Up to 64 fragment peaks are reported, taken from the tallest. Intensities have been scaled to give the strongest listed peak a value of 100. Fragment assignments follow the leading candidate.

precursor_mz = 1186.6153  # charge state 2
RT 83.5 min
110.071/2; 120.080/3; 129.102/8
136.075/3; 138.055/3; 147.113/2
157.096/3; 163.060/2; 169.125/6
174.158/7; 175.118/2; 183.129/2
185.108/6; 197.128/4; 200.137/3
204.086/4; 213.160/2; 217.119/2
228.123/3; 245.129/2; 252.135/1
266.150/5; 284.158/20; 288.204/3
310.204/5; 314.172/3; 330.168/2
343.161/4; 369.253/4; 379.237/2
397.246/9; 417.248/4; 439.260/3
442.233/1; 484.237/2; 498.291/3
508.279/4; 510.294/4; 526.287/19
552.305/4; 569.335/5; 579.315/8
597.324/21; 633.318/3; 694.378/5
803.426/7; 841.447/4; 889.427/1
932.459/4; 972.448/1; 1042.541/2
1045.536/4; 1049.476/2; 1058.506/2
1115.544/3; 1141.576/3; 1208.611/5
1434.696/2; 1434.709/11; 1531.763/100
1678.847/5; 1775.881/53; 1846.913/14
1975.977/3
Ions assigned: y1 at 175.118; y2 at 288.204; y3 at 417.248; y5 at 633.318; y7 at 803.426; y8 at 932.459; y9 at 1045.536; y10 at 1208.611; y12 at 1434.709; y13 at 1531.763; y14 at 1678.847; y15 at 1775.881; y16 at 1846.913; y17 at 1975.977; b3 at 284.158; b4 at 397.246; b5 at 526.287; b6 at 597.324; b7 at 694.378; b8 at 841.447; b3-H2O at 266.150; b4-H2O at 379.237; b5-H2O at 508.279; b6-H2O at 579.315; a2 at 157.096; a4 at 369.253; a5 at 498.291; int PV at 197.128; int VL at 213.160; int PF at 245.129; int LEA at 314.172; int LTD at 330.168; int PVLEA at 510.294; imm F at 120.080; imm Y at 136.075
What it could be:
* SPVLEAPFPPEYLEGLTDELR, probability 90%
Modified residues: none
Monoisotopic mass: 2371.1947 Da
Precursor error: +9.0 ppm
Share of listed intensity explained: 79%
Bonds covered: 15 of 20
Observed mass: 2371.216 Da

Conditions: The sample was digested using trypsin.